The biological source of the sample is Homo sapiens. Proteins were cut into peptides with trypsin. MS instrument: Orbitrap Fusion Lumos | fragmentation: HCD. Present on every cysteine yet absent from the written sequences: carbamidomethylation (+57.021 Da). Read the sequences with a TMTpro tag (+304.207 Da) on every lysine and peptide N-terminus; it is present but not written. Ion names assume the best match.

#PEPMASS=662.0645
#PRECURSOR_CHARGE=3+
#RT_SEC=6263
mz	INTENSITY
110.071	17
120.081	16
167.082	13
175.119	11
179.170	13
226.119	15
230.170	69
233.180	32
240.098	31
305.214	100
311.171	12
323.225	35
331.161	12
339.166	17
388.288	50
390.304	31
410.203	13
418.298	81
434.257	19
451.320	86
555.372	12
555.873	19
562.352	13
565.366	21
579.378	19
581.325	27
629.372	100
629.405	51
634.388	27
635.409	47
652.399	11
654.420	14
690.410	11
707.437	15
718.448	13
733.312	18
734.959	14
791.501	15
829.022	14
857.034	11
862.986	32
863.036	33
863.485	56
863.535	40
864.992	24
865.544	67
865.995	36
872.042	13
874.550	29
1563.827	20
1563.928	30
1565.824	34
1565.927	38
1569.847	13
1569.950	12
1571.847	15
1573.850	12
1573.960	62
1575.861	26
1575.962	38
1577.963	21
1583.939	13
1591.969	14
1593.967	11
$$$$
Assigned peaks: 451.320: y1 +K, 579.378: y2 +Q, 707.437: y3 +Q, 418.298: b1 +L, 565.366: b2 +F, 562.352: y2-NH3, 690.410: y3-NH3, 734.959: y7-H3PO4^2, 634.388: b3-H3PO4, 654.420: b6-H3PO4^2, 718.448: b7-H3PO4^2, 390.304: a1, 629.405: prec-H3PO4^3, 120.081: imm F, 305.214: intact tag
Peptide call: LFS[Phospho]LKQQK (almost certain, 99%)
Chemical formula: C70[13C]21H154N15[15N]6O24P | Intensity explained: 28% | Cleavages seen: 5 of 7 | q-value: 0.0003 | Protein match: NEDD8-conjugating enzyme Ubc12 (UBE2M, P61081) | Position in protein: 4-11 | Species: Homo sapiens | Observed mass: 1983.172 Da | Order not shown by the fragments: S3-K5